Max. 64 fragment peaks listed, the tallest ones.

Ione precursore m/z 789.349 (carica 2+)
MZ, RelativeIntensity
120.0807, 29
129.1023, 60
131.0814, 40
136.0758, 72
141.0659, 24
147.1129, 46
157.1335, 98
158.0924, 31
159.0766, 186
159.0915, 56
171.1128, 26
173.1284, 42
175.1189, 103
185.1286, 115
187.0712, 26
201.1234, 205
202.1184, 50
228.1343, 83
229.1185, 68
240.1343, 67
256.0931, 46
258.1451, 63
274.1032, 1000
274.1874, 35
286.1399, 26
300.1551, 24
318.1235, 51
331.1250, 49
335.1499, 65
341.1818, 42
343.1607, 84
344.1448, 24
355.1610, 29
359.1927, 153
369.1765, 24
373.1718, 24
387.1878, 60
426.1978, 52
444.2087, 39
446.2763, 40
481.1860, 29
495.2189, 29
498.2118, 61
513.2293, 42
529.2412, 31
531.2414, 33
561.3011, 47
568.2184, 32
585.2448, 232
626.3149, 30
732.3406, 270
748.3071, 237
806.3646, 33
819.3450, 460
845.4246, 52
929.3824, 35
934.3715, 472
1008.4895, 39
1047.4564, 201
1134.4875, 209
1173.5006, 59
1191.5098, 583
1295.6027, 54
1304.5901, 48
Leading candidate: TGDIGSLDAYSYC[Carbamidomethyl]R, probability 99%
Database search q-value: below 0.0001 | Residues the ladder does not order: T1-G2
Interpreted peaks:
131.0814 → a2
136.0758 → Y immonium
141.0659 → b2-H2O
158.0924 → y1-NH3
159.0766 → b2
171.1128 → int. IG
173.1284 → int. SL-CO
175.1189 → y1
187.0712 → int. DA
201.1234 → int. SL
229.1185 → int. DI
240.1343 → int. IGS-H2O
256.0931 → b3-H2O
258.1451 → int. IGS
274.1032 → b3
286.1399 → int. GDI
300.1551 → int. LDA
318.1235 → y2-NH3
335.1499 → y2
343.1607 → int. GDIG
359.1927 → a4
369.1765 → b4-H2O
373.1718 → int. DIGS
387.1878 → b4
426.1978 → b5-H2O
444.2087 → b5
481.1860 → y3-NH3
498.2118 → y3
513.2293 → b6-H2O
531.2414 → b6
568.2184 → y4-NH3
585.2448 → y4
626.3149 → b7-H2O
748.3071 → y5
819.3450 → y6
934.3715 → y7
1047.4564 → y8
1134.4875 → y9
1173.5006 → y10-H2O
1191.5098 → y10
1304.5901 → y11
Probable second peptide in the scan: ALVGTEYIPTEEEK, 2+, precursor 789.90. Ions: y1 147.1129, b2 185.1286, y6 732.3406, y7 845.4246, y8 1008.4895, y11 1295.6027

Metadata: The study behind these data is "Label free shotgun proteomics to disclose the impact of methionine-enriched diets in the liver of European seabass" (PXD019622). Species: Dicentrarchus labrax. Recorded for this sample: material: liver; time: 85 days of feeding. For digestion, trypsin was used. MS/MS acquired on Q Exactive.